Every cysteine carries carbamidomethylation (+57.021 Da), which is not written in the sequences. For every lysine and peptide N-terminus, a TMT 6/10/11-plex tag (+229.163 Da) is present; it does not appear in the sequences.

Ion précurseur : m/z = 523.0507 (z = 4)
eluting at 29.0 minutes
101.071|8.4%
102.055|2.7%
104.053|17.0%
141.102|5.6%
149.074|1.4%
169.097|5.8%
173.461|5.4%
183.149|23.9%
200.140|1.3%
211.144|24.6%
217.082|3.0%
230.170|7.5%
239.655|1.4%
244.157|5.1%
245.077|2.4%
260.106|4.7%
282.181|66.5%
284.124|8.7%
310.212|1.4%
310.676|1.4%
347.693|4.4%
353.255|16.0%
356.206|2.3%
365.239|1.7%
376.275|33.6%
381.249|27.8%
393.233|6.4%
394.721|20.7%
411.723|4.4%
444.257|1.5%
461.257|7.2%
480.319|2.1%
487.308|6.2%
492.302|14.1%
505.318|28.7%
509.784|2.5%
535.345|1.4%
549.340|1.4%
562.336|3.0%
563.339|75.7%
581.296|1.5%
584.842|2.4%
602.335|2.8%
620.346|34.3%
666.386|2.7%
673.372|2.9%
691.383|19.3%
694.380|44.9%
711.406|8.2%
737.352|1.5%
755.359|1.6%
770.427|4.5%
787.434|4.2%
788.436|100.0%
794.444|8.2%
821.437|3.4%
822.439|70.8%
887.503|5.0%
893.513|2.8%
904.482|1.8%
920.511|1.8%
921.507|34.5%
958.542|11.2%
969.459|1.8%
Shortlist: {"YVAMQVPIAVPADEK": "99%"}
Mods: only the fixed ones
Formula: C90[13C]8H159N19[15N]2O26S
Monoisotopic mass: 2088.1695 Da
Precursor mass error: +2.0 ppm
Cleavages seen: 13 of 14
Observed mass: 2088.174 Da
Residues whose order the peaks leave open: P7-I8
Labelled peaks: {"imm. Q": 101.071, "imm. E": 102.055, "imm. M": 104.053, "int PA-CO": 141.102, "int PA": 169.097, "int PI-CO": 183.149, "int PI": 211.144, "int DE-CO": 217.082, "cleaved tag": 230.170, "y2-H2O^2": 244.157, "int DE": 245.077, "int MQ": 260.106, "int PIA": 282.181, "int PAD": 284.124, "int VPI": 310.212, "y3^2": 310.676, "a1": 365.239, "y1": 376.275, "int VPIA": 381.249, "b1": 393.233, "y5^2": 394.721, "y6^2": 444.257, "y2-H2O": 487.308, "b2": 492.302, "y2": 505.318, "a3": 535.345, "int PIAVPA": 549.340, "b3": 563.339, "y9^2": 584.842, "y3-H2O": 602.335, "y3": 620.346, "a4": 666.386, "y4-H2O": 673.372, "y4": 691.383, "b4": 694.380, "y5-H2O": 770.427, "y5": 788.436, "a5": 794.444, "b5": 822.439, "y6": 887.503, "a6": 893.513, "b6-NH3": 904.482, "b6": 921.507, "y7": 958.542}

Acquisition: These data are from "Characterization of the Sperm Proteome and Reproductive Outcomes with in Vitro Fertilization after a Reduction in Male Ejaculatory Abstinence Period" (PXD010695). This sample is of Homo sapiens origin. Experimental condition: material: sperm from semen; clinical group: normal. Enzyme used for proteolysis: trypsin. Instrument: Orbitrap Fusion (fragmentation by HCD).